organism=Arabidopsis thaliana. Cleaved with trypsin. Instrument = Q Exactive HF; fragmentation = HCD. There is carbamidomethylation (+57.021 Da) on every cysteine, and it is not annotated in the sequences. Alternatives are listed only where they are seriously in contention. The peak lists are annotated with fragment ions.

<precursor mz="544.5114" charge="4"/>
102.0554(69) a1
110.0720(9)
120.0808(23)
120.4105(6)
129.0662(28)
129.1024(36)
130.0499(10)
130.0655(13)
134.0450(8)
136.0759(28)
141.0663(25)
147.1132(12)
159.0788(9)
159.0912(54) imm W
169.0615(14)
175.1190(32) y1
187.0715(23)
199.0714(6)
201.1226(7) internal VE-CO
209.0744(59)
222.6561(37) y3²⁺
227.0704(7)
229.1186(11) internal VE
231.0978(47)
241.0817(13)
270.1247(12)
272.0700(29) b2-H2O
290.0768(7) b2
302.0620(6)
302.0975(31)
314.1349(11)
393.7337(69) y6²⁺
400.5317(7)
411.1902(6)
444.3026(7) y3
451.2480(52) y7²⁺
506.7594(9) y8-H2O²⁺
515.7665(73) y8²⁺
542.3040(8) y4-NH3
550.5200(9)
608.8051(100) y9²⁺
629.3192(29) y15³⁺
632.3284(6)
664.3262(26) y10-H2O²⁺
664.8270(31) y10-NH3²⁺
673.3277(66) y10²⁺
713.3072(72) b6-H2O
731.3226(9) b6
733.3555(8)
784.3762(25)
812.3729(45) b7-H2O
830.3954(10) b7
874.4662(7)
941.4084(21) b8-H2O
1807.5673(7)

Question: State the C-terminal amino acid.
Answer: Arginine, written R.

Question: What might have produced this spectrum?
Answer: {"ECIRDGVEWEDQVDLRR": "very strong, 99%"}